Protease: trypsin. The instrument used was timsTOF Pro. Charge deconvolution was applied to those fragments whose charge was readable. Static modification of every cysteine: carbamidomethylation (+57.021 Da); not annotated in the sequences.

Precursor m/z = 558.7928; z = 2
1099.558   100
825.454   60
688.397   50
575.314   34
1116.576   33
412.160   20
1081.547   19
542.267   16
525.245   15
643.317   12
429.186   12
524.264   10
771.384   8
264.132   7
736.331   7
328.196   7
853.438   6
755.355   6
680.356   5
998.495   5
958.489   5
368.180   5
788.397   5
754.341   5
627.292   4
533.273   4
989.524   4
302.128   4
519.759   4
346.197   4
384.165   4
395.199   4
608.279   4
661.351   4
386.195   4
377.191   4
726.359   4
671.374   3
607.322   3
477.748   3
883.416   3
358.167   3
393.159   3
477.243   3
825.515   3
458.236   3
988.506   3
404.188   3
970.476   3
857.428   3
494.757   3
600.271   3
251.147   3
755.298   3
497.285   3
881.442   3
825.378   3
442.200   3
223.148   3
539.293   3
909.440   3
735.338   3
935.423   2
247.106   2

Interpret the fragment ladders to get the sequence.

For the precursor at m/z 558.7928 in charge state 2+, the neutral mass is 1115.571 Da.

Reading from the C-terminal end, the y series starts at water plus a proton (19.018):
y 575.314: +556.296 = a gap that this step does not resolve
y 688.397: +113.083 = L/I
y 825.454: +137.057 = H
y 988.506: +163.052 = Y
MH+ - last y ion: 128.07 = Q

b ladder (N-terminus first), start = proton (1.007):
b 429.186: +428.179 = a gap that this step does not resolve
b 542.267: +113.081 = L/I
b 643.317: +101.050 = T
b 771.384: +128.067 = Q
b 970.476: +199.092 = perhaps A + Q (order unknown)
How far from the last b ion to MH+ minus water? 128.09 = K

These singly charged ions give only part of the sequence: QYHLTQ<gap 199.092>K. Mass does not tell L from I, so L stands for either.

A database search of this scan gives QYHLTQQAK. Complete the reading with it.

Gap 199.092 -> QA (199.096)
Peptide mass: 1115.572 Da (calculated).

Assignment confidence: 0.99
Peak assignments:
ion	m/z
y5+	575.314
y6+	688.397
y7+	825.454
y8+	988.506
y8++	494.757
b3+	429.186
b4+	542.267
b5+	643.317
b6+	771.384
b6++	386.195
b8+	970.476
y3-H2O+	328.196
y6-NH3+	671.374
b3-NH3+	412.160
b4-H2O+	524.264
b4-NH3+	525.245
b6-NH3+	754.341
b6-H2O++	377.191
b7-H2O+	881.442
a2+	264.132
precursor+	1116.576
int(HL)	251.147
int(TQQ)	358.167